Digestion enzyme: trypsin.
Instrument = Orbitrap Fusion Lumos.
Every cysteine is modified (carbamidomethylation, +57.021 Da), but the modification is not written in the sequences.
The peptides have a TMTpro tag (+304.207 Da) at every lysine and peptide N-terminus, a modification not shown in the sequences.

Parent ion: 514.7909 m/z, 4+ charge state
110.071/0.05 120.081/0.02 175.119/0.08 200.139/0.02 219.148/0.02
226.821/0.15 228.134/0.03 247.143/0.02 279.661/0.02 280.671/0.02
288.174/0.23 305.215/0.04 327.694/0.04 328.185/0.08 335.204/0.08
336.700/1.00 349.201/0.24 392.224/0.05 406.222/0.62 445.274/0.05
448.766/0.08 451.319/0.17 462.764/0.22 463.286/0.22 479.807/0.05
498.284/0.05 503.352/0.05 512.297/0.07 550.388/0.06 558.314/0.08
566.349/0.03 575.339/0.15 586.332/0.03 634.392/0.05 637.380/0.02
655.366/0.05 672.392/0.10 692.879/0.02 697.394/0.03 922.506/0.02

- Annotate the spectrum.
  175.119 is y1 | 575.339 is y4 | 288.174 is y4(2+) | 672.392 is y5 | 336.700 is y5(2+) | 463.286 is b2 | 697.394 is b4 | 349.201 is b4(2+) | 406.222 is b5(2+) | 462.764 is b6(2+) | 512.297 is b7(2+) | 692.879 is b10(2+) | 558.314 is y4-NH3 | 279.661 is y4-NH3(2+) | 655.366 is y5-NH3 | 328.185 is y5-NH3(2+) | 445.274 is b2-H2O | 200.139 is internal NI-CO | 219.148 is internal VF-CO | 228.134 is internal NI | 247.143 is internal VF | 498.284 is internal PPFR | 110.071 is imm(H) | 120.081 is imm(F) | 305.215 is intact tag

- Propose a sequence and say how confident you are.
  GTPHNIVFVDPPFRR
Chance of being right: 0.99
Other possibilities: n/a

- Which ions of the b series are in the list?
  b2, b4, b5, b6, b7 and b10.